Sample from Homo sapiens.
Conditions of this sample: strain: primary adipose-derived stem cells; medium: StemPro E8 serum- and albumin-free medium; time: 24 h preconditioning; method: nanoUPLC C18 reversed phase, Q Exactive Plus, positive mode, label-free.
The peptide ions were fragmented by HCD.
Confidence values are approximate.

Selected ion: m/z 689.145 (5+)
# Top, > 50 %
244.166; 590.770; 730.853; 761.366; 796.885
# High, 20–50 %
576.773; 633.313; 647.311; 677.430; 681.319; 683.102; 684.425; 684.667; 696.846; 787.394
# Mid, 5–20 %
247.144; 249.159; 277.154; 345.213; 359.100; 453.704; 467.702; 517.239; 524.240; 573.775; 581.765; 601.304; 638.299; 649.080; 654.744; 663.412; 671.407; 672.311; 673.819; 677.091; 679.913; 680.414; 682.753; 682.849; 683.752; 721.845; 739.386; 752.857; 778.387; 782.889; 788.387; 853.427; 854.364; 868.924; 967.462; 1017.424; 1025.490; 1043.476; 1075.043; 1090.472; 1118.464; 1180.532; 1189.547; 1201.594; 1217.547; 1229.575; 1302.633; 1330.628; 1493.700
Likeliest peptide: FVNQHLC(+57.02)GSHLVEALYLVC(+57.02)GERGFFYTPK
Chance of being right: 99%
PTMs: carbamidomethylation on C7 and carbamidomethylation on C19
Calculated monoisotopic mass: 3440.6798 Da
Bonds covered: 15 of 28
Peaks accounted for:
- 244.166: y2
- 247.144: b2
- 249.159: LY-CO internal
- 277.154: LY internal
- 345.213: y3
- 581.765: b10-H2O^2
- 590.770: b10^2
- 601.304: y10^2
- 647.311: b11^2
- 672.311: y11-H2O^2
- 681.319: y11^2
- 696.846: b12^2
- 721.845: y12-H2O^2
- 730.853: y12^2
- 739.386: b6
- 752.857: b13-NH3^2
- 761.366: b13^2
- 778.387: y13-H2O^2
- 787.394: y13^2
- 796.885: b14^2
- 853.427: b15^2
- 868.924: y14^2
- 1043.476: b9
- 1075.043: y18^2
- 1180.532: b10
- 1201.594: y10